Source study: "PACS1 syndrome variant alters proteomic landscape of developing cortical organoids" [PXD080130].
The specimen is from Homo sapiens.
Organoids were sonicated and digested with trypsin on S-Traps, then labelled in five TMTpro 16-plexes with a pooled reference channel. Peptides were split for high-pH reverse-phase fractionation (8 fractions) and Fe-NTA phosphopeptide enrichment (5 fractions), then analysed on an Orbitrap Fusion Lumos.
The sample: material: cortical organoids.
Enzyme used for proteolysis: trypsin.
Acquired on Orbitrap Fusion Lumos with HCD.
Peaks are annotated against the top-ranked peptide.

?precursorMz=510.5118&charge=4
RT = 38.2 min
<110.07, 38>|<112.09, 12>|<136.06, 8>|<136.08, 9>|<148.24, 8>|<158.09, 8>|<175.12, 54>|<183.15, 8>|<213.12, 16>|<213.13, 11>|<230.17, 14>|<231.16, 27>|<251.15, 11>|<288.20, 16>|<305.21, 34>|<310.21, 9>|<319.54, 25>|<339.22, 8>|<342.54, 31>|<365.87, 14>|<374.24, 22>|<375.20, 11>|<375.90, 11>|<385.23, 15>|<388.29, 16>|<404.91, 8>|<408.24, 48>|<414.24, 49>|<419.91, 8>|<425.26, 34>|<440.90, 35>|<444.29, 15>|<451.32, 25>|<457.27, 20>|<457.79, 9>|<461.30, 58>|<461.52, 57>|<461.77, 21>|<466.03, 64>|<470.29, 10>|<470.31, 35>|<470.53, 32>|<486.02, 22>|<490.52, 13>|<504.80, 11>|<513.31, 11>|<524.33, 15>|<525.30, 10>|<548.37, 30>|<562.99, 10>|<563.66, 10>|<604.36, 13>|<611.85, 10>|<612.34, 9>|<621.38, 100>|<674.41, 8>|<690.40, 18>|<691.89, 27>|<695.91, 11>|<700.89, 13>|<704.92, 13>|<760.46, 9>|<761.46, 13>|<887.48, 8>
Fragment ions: 175.12 [y(1)] | 288.20 [y(2)] | 425.26 [y(3)] | 213.13 [y(3)^2] | 524.33 [y(4)] | 621.38 [y(5)] | 231.16 [b(1)^2] | 319.54 [b(5)^3] | 375.20 [b(6)^3] | 158.09 [y(1)-NH3] | 408.24 [y(3)-NH3] | 604.36 [y(5)-NH3] | 690.40 [y(6)-H3PO4] | 470.29 [b(5)-NH3^2] | 513.31 [b(6)-H3PO4^2] | 486.02 [parent-H3PO4^4] | 110.07 [imm. H] | 112.09 [imm. R-NH3] | 305.21 [cleaved tag]
Candidates, best first:
1. [TMTpro]-RPIERS[Phospho]QS[Phospho]PVHLR (99%)
Chemical formula: C75[13C]7H142N26[15N]2O28P2
Calculated monoisotopic mass: 2038.0199 Da
Error: -0.9 ppm
Intensity explained: 38%
Backbone bonds with an ion: 8 of 12
From protein: Msx2-interacting protein (SPEN, Q96T58)
Protein positions: 720-732
Residues the ladder does not order: P2-R5, Q7-S8